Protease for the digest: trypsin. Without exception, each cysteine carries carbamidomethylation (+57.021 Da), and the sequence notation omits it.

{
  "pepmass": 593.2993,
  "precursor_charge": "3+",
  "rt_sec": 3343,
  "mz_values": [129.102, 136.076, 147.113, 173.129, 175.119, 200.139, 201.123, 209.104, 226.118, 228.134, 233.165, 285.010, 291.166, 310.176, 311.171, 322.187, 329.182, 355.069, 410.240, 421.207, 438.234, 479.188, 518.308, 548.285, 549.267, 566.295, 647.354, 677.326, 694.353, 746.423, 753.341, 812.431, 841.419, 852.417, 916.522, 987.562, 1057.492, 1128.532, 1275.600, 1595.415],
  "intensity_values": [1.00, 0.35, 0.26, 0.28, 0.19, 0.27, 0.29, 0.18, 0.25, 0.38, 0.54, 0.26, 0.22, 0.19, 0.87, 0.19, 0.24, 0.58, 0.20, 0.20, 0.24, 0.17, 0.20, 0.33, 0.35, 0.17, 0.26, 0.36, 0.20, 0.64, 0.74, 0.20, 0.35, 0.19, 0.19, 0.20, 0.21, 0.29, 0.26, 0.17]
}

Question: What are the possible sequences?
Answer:
* LFNKFASEFQQQYK, 0.98

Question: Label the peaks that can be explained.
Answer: y1-H2O+ 129.10, imm Y 136.08, y1+ 147.11, a2+ 233.17, y2+ 310.18, y3+ 438.23, y4-H2O+ 548.29, y4-NH3+ 549.27, y4+ 566.30, y5-NH3+ 677.33, y5+ 694.35, y6+ 841.42, y8+ 1057.49, y9+ 1128.53, y10+ 1275.60
Probably co-isolated: HAIITFENVGEEFSGK (3+, m/z 593.30): b2+ 209.10, y3+ 291.17, b3+ 322.19, y7+ 753.34, b7+ 812.43